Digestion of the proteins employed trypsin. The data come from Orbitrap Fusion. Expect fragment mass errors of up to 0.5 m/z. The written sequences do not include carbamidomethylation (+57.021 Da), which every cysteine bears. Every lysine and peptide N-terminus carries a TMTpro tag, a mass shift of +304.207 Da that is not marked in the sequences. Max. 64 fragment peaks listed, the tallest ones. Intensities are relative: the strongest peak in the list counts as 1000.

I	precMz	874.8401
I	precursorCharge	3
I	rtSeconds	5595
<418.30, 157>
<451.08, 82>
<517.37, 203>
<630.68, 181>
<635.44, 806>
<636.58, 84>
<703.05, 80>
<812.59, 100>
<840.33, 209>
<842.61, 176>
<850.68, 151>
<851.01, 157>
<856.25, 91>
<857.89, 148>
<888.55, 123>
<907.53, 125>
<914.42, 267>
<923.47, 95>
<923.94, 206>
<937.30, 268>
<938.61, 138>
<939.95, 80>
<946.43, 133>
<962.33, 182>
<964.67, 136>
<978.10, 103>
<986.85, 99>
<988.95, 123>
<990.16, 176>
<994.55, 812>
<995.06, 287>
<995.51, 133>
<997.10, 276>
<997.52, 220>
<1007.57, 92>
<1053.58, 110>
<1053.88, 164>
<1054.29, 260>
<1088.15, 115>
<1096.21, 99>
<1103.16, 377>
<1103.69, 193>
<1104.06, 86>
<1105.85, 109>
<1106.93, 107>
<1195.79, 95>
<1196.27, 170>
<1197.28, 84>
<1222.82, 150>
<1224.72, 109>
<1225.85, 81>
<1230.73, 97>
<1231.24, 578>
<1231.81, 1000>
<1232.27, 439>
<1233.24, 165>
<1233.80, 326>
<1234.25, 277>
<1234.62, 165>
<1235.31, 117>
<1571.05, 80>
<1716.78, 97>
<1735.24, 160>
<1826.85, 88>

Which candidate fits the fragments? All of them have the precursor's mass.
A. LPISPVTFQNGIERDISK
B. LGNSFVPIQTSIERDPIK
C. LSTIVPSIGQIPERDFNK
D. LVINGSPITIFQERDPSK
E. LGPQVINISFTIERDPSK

The peptide is LVINGSPITIFQERDPSK (D). How many b and y ions match? 7 for A, 5 for B, 3 for C, 14 for D and 9 for E.

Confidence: 0.99
Annotated peaks:
b1: 418.30
b2: 517.37
y3: 635.44
y3 isotope: 636.58
y16 3+: 703.05
b6: 888.55
b14 2+: 937.30
y14 2+: 939.95
b15 2+: 994.55
y15 2+: 997.10
y16 2+: 1053.88
y17 2+: 1103.16